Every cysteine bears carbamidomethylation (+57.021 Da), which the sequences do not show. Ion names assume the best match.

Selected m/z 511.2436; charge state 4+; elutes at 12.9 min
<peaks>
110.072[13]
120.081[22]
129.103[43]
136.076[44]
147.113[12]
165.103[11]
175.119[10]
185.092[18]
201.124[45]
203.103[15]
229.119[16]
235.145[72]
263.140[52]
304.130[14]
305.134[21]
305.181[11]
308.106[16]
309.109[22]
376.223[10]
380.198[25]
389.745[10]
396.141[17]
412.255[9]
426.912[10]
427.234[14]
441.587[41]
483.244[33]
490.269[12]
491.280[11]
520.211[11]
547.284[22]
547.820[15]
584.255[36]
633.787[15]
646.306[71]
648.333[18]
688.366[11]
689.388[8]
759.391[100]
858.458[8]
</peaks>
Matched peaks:
  110.07 immonium H
  120.08 immonium F
  129.10 y1-H2O
  147.11 y1
  305.18 y3
  376.22 y4
  490.27 y6
  547.28 y7
  584.26 b10(2+)
  633.79 b11(2+)
  648.33 y8
Suggested sequence: KHGCGFHVDEVQTGGGATGK
Confidence: 0.90
Could also be: none close
Calculated mass: 2040.9436 Da
Share of listed intensity explained: 22%
Backbone bonds with an ion: 8 of 19
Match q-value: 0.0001
From protein: 4-aminobutyrate aminotransferase, mitochondrial isoform X1 (abat, A0AC58IH31)
Residues: 318-337
Taxon: Danio rerio
Residues the ladder does not order: K1-E10, T18-G19
Further peaks fit a co-eluting peptide: YVIYGNHR (2+), giving y1 175.12, b2 263.14, y4 483.24, y5 646.31, y6 759.39, y7 858.46

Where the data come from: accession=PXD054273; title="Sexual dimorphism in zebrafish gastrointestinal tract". Derived from Danio rerio. Sample details: material: gastrointestinal tract. The protein sample was treated with trypsin for digestion. How were the spectra acquired? On Q Exactive HF, using HCD.